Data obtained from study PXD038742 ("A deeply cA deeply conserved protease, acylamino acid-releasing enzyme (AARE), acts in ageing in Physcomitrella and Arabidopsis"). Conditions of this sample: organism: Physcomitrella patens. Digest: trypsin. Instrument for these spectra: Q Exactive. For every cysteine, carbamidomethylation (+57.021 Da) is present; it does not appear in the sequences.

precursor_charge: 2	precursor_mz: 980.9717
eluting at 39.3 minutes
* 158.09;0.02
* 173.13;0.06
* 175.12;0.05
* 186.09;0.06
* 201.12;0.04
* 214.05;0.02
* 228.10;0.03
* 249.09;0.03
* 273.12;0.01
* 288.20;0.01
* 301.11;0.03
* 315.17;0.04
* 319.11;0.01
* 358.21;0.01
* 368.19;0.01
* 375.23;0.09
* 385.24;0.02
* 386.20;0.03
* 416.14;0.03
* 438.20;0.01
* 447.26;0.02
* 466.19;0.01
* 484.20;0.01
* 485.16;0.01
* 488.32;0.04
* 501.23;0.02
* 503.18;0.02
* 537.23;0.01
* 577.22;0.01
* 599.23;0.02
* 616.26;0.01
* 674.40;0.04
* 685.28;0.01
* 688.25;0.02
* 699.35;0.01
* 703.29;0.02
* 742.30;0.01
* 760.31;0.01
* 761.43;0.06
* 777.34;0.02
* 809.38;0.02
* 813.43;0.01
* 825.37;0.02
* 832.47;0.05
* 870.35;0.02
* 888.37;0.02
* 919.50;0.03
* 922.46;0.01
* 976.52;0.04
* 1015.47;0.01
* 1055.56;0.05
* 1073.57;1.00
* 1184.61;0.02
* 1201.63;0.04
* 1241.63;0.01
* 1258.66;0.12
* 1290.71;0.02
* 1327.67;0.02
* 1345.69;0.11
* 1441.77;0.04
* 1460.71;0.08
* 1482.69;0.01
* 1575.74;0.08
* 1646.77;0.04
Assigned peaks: {"y_1 +R": 175.12, "y_2 +I": 288.20, "y_3 +S": 375.23, "y_4 +I": 488.32, "y_5 +W": 674.40, "y_6 +S": 761.43, "y_7 +A": 832.47, "y_8 +S": 919.50, "y_9 +G": 976.52, "y_10 +P": 1073.57, "y_11 +Q": 1201.63, "y_12 +G": 1258.66, "y_13 +S": 1345.69, "y_14 +D": 1460.71, "y_15 +D": 1575.74, "y_16 +A": 1646.77, "b_2 +SL": 201.12, "b_3 +N": 315.17, "b_4 +A": 386.20, "b_5 +D": 501.23, "b_6 +D": 616.26, "b_7 +S": 703.29, "b_8 +G": 760.31, "b_9 +Q": 888.37, "y_1-NH3": 158.09, "y_3-NH3": 358.21, "y_10-H2O": 1055.56, "y_11-NH3": 1184.61, "y_12-NH3": 1241.63, "y_13-H2O": 1327.67, "b_4-H2O": 368.19, "b_5-NH3": 484.20, "b_6-NH3": 599.23, "b_7-H2O": 685.28, "b_8-H2O": 742.30, "b_9-H2O": 870.35, "a_2": 173.13, "int. NA": 186.09, "int. SGQ": 273.12, "int. NAD": 301.11, "int. NADD": 416.14}
Peptide candidates:
- SLNADDSGQPGSASWISIR | very high
Modifications: none
Elemental formula: C82H129N25O31
Explained intensity: 86%
Backbone bonds with an ion: 17 of 18
Protein: Gamma-tubulin complex component (LOC112275936, A0A2K1IHT3)
Residues: 164-182
Measured neutral mass: 1959.929 Da